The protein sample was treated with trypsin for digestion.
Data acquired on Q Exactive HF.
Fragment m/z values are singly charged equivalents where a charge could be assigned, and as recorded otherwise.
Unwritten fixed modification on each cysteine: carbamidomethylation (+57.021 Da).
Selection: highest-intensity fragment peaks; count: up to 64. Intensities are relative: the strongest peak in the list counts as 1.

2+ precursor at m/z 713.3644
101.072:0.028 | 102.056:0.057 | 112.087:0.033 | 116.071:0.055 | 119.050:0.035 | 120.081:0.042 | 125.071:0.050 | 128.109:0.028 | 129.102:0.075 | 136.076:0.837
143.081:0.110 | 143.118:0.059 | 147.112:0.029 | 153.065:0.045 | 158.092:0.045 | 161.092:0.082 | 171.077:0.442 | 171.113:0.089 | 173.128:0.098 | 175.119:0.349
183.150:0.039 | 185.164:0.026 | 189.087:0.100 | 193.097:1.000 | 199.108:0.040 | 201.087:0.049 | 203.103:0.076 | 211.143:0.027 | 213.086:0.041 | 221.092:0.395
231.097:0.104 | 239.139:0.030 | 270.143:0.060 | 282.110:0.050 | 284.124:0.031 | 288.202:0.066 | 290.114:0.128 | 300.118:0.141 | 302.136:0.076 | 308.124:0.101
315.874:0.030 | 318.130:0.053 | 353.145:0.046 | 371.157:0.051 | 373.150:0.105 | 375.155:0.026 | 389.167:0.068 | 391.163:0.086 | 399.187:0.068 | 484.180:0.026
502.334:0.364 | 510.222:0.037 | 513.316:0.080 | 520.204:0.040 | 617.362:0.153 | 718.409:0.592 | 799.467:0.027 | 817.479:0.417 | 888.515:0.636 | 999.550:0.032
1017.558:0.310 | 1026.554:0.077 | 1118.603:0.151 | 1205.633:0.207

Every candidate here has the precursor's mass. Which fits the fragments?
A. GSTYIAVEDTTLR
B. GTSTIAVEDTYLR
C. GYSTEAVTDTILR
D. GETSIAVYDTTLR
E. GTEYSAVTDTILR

(C)
b and y ions matched: 3 for A, 2 for B, 12 for C, 3 for D and 7 for E.

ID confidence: very strong, 99%
Labelled peaks: y1 (175.119) | y2 (288.202) | y4 (502.334) | y5 (617.362) | y6 (718.409) | y7 (817.479) | y8 (888.515) | y9 (1017.558) | y10 (1118.603) | y11 (1205.633) | b2 (221.092) | b3 (308.124) | y1-NH3 (158.092) | y7-H2O (799.467) | y9-H2O (999.550) | b3-H2O (290.114) | b4-H2O (391.163) | b5-H2O (520.204) | a2 (193.097) | internal AV-CO (143.118) | internal ST-CO (161.092) | internal ST-H2O (171.077) | internal AV (171.113) | internal ST (189.087) | internal EA (201.087) | internal TE-CO (203.103) | internal TE-H2O (213.086) | internal TE (231.097) | internal TEA-H2O (284.124) | internal STE-H2O (300.118) | internal TEA (302.136) | internal STE (318.130) | internal STEA (389.167) | immonium E (102.056) | immonium R-NH3 (112.087) | immonium Y (136.076)